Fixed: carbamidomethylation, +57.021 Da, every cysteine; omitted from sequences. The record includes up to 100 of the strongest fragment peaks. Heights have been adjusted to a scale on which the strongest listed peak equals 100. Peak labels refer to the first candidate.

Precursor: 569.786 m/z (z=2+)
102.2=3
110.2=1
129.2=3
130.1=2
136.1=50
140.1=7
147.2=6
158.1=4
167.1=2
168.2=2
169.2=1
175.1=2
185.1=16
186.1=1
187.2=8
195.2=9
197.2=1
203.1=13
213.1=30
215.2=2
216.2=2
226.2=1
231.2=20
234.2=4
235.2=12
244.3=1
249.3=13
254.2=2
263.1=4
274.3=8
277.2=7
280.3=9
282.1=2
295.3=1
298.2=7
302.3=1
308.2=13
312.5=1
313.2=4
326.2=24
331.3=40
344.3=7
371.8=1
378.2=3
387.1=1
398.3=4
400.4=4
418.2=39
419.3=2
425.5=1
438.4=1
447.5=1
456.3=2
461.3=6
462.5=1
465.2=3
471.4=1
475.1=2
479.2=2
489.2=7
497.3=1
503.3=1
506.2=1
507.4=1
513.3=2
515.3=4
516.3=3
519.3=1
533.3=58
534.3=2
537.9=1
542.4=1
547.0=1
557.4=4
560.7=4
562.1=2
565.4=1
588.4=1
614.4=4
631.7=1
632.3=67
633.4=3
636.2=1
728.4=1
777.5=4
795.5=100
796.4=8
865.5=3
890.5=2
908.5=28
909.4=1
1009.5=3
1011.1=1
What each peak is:
795.5	y(7)
632.3	y(6)
533.3	y(5)
136.1	Y immonium
331.3	y(3)
418.2	y(4)
213.1	b(2)-18
908.5	y(8)
326.2	b(3)-18
231.2	b(2)
203.1	a(2)
796.4	y(7) M+1
344.3	b(3)
489.2	b(4)-18
147.2	y(1)
313.2	y(3)-18
515.3	y(5)-18
777.5	y(7)-18
400.4	y(4)-18
398.3	y(7)^2
614.4	y(6)-18
234.2	y(2)
1009.5	y(9)
633.4	y(6) M+1
129.2	y(1)-18
102.2	a(1)
534.3	y(5) M+1
419.3	y(4) M+1
909.4	y(8) M+1
Candidate sequences:
- ETIYVDSPSK 99%
Mods: none; Elemental formula: C50H79N11O19; Calculated mass: 1137.5554 Da; Share of listed intensity explained: 72%; Bonds covered: 9 of 9; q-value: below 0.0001; Neutral mass: 1137.557 Da; Residues whose order the peaks leave open: none

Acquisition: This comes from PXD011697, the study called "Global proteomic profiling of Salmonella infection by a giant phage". Sample species: Salmonella phage SPN3US. Conditions of this sample: material: cells; medium: M9CA medium with glucose. The proteins were cleaved with trypsin. The instrument in this experiment was Orbitrap Fusion Lumos. Fragments were measured at unit resolution, so match them within 0.5 m/z.